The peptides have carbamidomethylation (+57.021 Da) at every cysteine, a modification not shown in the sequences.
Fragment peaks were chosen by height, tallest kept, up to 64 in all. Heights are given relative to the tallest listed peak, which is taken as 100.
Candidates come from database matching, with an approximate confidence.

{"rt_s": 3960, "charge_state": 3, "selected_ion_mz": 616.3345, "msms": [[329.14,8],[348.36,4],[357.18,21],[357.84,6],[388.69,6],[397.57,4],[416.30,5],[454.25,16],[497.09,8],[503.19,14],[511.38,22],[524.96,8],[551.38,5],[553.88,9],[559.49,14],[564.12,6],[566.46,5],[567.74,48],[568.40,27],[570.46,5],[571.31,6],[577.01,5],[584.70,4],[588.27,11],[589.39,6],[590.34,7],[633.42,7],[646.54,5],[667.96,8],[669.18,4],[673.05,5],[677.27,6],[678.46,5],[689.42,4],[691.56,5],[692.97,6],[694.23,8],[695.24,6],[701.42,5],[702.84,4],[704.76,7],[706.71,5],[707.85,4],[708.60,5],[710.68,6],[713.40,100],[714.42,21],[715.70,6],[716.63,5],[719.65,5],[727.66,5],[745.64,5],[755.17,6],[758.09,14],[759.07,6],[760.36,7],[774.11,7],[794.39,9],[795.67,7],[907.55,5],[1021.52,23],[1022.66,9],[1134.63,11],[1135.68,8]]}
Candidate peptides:
- CPAPAPSLLNIPLSSPGR - 0.99
Chemical formula: C81H135N23O24S; Precursor mass error: +2.5 ppm; Intensity explained: 50%; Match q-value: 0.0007; Order not shown by the fragments: C1-L8, P12-L13, S15-R18
Peak identities:
416.30  y4
503.19  y5
713.40  y7
357.18  y7^2+
794.39  b8
907.55  b9
454.25  b9^2+
1021.52  b10
511.38  b10^2+
1134.63  b11
567.74  b11^2+
329.14  b3 or y3
714.42  y7 isotope
1022.66  b10 isotope
1135.68  b11 isotope

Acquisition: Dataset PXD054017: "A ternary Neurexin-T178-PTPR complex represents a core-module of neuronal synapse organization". The study covers Mus musculus and Rattus norvegicus. Recorded for this sample: material: brain membrane fraction; treatment: affinity purification with anti-TAFA1; method: Orbitrap Elite, CID top10. The proteins were cleaved with trypsin. Ions fragmented via CID. Expect fragment mass errors of up to 0.5 m/z.